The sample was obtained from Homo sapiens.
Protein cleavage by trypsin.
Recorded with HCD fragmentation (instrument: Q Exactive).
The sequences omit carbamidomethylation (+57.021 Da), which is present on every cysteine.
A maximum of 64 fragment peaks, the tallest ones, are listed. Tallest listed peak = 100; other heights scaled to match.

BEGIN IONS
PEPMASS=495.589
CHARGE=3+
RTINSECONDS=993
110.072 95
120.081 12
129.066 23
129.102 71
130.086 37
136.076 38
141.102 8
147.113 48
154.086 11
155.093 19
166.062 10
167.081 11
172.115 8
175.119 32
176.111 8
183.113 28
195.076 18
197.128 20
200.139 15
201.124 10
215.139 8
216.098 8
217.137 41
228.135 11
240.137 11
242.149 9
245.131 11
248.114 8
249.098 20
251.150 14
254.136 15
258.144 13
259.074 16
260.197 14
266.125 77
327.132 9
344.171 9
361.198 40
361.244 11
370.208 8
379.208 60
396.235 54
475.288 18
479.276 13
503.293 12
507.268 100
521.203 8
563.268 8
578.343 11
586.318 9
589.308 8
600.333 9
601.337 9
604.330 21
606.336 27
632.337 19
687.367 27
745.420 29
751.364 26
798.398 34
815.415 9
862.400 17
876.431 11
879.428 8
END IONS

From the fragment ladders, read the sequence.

Precursor at m/z 495.589 and 3+, hence neutral mass 1483.745 Da.

y series read C-terminus first; origin at water plus a proton (19.018):
y1 147.113: +128.095 = K
y2 260.197: +113.084 = L/I
y3 361.244: +101.047 = T
y4 475.288: +114.044 = N
y5 604.330: +129.042 = E
y6 751.364: +147.034 = M(+15.99)
y7 879.428: +128.064 = Q
End of the y ladder to MH+: 605.32 = a gap of unknown composition

b series | from N-terminus | start H+ (1.007):
b2 266.125: +265.118 = a gap that may be H + Q (this step gives no order)
b3 379.208: +113.083 = L/I
b4 507.268: +128.060 = Q
b5 606.336: +99.068 = V

Reading, N- to C-terminus: {265.118}LQVQM[+15.9949]ENTLK (unresolved stretches are given as masses). Mass does not tell L from I, so L stands for either.

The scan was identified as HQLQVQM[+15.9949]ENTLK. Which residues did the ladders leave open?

265.118 = HQ (calculated 265.117)
Calculated mass 1483.745 Da; observed 1483.745 Da.

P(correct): 0.99
Annotated peaks: 110.072 -> imm H | 129.102 -> y1-H2O | 130.086 -> y1-NH3 | 147.113 -> y1 | 197.128 -> int(TL-H2O) | 200.139 -> int(QV-CO) | 215.139 -> int(TL) | 216.098 -> int(NT) | 228.135 -> int(QV) | 242.149 -> int(QL) | 245.131 -> b4-H2O++ | 248.114 -> b2-H2O | 249.098 -> b2-NH3 | 254.136 -> b4++ | 260.197 -> y2 | 266.125 -> b2 | 361.198 -> b3-H2O | 361.244 -> y3 | 370.208 -> int(QLQ) | 379.208 -> b3 | 475.288 -> y4 | 479.276 -> a4 | 507.268 -> b4 | 578.343 -> a5 | 586.318 -> y5-H2O | 589.308 -> b5-NH3 | 604.330 -> y5 | 606.336 -> b5 | 687.367 -> y6-CH4SO | 751.364 -> y6 | 862.400 -> y7-NH3 | 879.428 -> y7